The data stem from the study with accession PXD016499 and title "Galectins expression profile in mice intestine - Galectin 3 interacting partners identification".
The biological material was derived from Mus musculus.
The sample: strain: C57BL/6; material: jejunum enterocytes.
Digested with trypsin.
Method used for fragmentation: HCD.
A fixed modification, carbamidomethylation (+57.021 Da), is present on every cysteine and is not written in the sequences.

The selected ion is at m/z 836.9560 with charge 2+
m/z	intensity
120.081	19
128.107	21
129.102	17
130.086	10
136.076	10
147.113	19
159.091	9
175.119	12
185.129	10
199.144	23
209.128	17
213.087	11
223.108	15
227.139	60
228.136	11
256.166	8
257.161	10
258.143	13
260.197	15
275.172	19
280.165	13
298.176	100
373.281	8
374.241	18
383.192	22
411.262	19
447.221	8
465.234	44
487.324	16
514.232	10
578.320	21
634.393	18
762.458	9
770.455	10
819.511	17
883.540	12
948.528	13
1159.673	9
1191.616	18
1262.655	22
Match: [Acetyl]-LAALADQWQFLVQK
Confidence in the match: 85%
Precursor mass error: -0.6 ppm
Share of listed intensity explained: 70%
Organism: Mus musculus
Stretches of unproven order: L1-A2, D6-Q7
Marked peaks:
imm F 120.081
a1 128.107
y1-H2O 129.102
y1-NH3 130.086
y1 147.113
imm W 159.091
int AL 185.129
a2 199.144
b2-H2O 209.128
b2 227.139
int VQ 228.136
int AAL 256.166
y2-H2O 257.161
y2-NH3 258.143
y2 275.172
b3-H2O 280.165
b3 298.176
y3 374.241
b4 411.262
y4 487.324
y5 634.393
y6 762.458
y7 948.528
y9 1191.616
y10 1262.655